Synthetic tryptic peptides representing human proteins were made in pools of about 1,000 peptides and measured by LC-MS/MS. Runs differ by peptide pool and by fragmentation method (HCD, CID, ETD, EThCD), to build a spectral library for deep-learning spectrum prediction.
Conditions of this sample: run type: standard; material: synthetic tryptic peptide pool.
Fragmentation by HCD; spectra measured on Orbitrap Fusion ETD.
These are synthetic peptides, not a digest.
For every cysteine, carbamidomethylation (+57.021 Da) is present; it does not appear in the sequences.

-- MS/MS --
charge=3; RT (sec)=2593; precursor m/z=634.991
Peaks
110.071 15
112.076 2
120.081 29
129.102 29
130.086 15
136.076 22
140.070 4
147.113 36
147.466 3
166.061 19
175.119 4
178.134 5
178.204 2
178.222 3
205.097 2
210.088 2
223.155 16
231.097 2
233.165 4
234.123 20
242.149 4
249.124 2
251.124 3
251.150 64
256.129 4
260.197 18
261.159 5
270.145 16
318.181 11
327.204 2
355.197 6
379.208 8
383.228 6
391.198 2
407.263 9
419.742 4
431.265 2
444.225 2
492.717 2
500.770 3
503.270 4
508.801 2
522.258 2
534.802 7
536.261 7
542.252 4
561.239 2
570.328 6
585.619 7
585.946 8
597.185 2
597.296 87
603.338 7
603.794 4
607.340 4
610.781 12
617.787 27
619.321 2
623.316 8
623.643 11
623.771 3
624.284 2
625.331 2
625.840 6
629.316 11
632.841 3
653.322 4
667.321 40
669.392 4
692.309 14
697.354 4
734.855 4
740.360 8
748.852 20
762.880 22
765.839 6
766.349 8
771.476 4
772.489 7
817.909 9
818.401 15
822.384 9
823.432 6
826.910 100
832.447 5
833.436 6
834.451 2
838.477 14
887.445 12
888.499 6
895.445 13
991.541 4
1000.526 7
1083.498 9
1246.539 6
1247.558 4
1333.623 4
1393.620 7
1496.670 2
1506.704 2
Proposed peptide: LHQMEREFYVYFLK (confidence 99%)
Calculated mass: 1901.9498 Da; Matched intensity: 63%; Order taken from the database: R6-F8
Fragment assignments: 110.07: Imm-H, 120.08: Imm-F, 129.10: y(1)-H2O+, 130.09: y(1)-NH3+, 136.08: Imm-Y, 147.11: y(1)+, 223.16: a(2)+, 233.17: int FL-CO, 251.15: b(2)+, 260.20: y(2)+, 261.16: int FL, 379.21: b(3)+, 407.26: y(3)+, 536.26: b(8)++, 570.33: y(4)+, 597.30: y(13)+++, 617.79: b(9)++, 629.32: prec-NH3+++, 632.84: y(9)++, 667.32: b(10)++, 669.39: y(5)+, 697.35: y(10)++, 748.85: b(11)++, 762.88: y(11)++, 817.91: y(12)-H2O++, 818.40: y(12)-NH3++, 822.38: b(12)++, 826.91: y(12)++, 832.45: y(6)+, 895.45: y(13)++, 1333.62: b(10)+